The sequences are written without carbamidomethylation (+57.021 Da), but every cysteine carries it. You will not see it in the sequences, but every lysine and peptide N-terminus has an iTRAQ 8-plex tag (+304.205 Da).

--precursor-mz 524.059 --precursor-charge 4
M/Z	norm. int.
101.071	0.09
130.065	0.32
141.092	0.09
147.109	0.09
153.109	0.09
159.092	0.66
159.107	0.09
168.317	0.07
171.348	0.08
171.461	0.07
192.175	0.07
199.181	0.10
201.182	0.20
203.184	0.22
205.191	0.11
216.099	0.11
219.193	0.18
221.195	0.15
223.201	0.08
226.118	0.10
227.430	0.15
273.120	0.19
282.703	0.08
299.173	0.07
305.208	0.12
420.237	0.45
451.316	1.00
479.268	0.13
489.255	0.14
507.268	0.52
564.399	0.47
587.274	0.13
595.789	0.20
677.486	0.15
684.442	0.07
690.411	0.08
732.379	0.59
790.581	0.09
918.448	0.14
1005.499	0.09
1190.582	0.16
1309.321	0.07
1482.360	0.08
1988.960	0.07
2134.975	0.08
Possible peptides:
* DSPQWSQGLILLK (0.99)
Modified residues: only the fixed ones
Bond coverage: 7 of 12
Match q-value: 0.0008
Stretches of unproven order: P3-Q4, S6-I10
Fragment annotation: 451.316 y1, 159.092 Imm-W, 732.379 b4, 507.268 b2, 564.399 y2, 420.237 b1, 273.120 int SQG, 677.486 y3, 918.448 b5, 489.255 b2-H2O, 226.118 int PQ, 101.071 Imm-Q, 282.703 y2(2+)

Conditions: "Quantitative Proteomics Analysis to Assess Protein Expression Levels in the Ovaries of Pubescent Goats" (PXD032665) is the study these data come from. The specimen is from Capra hircus. The sample: strain: Anhui white goat; material: ovary; itraq mix: prepubertal and pubertal ovaries. The digestion used trypsin. Recorded on Q Exactive HF.